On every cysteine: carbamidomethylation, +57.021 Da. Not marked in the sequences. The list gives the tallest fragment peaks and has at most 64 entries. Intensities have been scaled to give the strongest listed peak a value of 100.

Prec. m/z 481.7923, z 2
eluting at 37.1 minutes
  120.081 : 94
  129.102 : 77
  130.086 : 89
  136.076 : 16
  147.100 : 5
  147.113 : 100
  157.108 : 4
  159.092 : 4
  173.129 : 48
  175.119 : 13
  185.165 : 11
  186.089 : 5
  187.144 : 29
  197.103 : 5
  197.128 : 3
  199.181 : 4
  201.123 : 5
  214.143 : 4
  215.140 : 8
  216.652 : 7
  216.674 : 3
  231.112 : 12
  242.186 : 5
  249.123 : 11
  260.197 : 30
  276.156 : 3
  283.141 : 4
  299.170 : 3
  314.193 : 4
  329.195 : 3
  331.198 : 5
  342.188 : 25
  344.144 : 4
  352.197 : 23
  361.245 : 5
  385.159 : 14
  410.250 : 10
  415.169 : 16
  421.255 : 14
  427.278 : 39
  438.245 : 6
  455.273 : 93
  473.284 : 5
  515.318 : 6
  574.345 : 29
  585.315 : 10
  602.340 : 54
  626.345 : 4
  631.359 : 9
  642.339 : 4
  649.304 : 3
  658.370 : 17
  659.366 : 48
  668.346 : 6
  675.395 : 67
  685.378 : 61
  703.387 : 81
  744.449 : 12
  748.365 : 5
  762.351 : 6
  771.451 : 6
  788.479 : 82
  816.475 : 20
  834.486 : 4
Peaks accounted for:
m/z 147.11: y1
m/z 260.20: y2
m/z 361.25: y3
m/z 342.19: b3
m/z 455.27: b4
m/z 602.34: b5
m/z 703.39: b6
m/z 352.20: b6 2+
m/z 816.48: b7
m/z 129.10: y1-H2O
m/z 130.09: y1-NH3
m/z 242.19: y2-H2O
m/z 197.10: b2-NH3
m/z 438.25: b4-NH3
m/z 585.32: b5-NH3
m/z 685.38: b6-H2O
m/z 314.19: a3
m/z 427.28: a4
m/z 574.35: a5
m/z 675.40: a6
m/z 788.48: a7
m/z 473.28: prec-NH3 2+
m/z 187.14: internal TL-CO
m/z 197.13: internal TL-H2O
m/z 215.14: internal TL
m/z 231.11: internal FT-H2O
m/z 249.12: internal FT
m/z 299.17: internal GQI
m/z 120.08: F immonium
Top candidate: RGQIFTLK [0.90]
Elemental formula: C44H75N13O11 | Mass error: -0.9 ppm | Matched intensity: 76% | Species: Mus musculus | Precursor neutral mass: 961.570 Da | Residues whose order the peaks leave open: R1-Q3

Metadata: The material is from Mus musculus. Recorded for this sample: material: prostate; treatment: untreated; time: 8 weeks. Enzyme used for proteolysis: trypsin. Instrument: Q Exactive; fragmentation: HCD.